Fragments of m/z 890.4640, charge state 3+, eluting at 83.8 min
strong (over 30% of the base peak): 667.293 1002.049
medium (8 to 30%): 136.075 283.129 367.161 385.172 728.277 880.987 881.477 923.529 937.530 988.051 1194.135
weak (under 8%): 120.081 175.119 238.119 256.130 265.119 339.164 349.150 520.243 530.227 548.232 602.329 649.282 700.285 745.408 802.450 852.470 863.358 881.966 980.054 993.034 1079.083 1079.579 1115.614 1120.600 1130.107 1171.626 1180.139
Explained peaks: 283.129 [y(2)], 667.293 [y(6)], 745.408 [b(14)^2+], 852.470 [b(16)^2+], 880.987 [b(17)^2+], 937.530 [b(18)^2+], 1002.049 [b(19)^2+], 1079.083 [b(21)^2+], 1194.135 [b(23)^2+], 265.119 [y(2)-H2O], 649.282 [y(6)-H2O], 993.034 [b(19)-H2O^2+], 1120.600 [b(22)-H2O^2+], 238.119 [int(PGT-H2O)], 256.130 [int(PGT)], 385.172 [int(EPGT)], 548.232 [int(PGTEY)], 136.075 [Y immonium], 1079.579 [b(21)^2+ isotope]
Putative peptide: EVVPRPRPGVTEATITGLEPGTEYT
How sure: 0.90
Alternatives: none in contention
Modifications: none | Elemental formula: C117H189N31O40 | Theoretical neutral mass: 2668.3708 Da | Share of listed intensity explained: 65% | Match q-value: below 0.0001 | Cleavage: one end was not made by the enzyme

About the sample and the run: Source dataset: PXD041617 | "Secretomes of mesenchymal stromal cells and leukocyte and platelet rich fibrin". Sampled organism(s): Homo sapiens. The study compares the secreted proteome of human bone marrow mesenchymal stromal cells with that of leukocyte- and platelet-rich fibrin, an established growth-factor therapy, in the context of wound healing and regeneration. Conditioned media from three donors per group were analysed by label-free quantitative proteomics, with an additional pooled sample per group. Conditions of this sample: material: L-PRF conditioned medium; extract: conditioned medium, 3 kDa ultrafiltration. Protease for the digest: trypsin. Acquisition: HCD on LTQ Orbitrap Elite.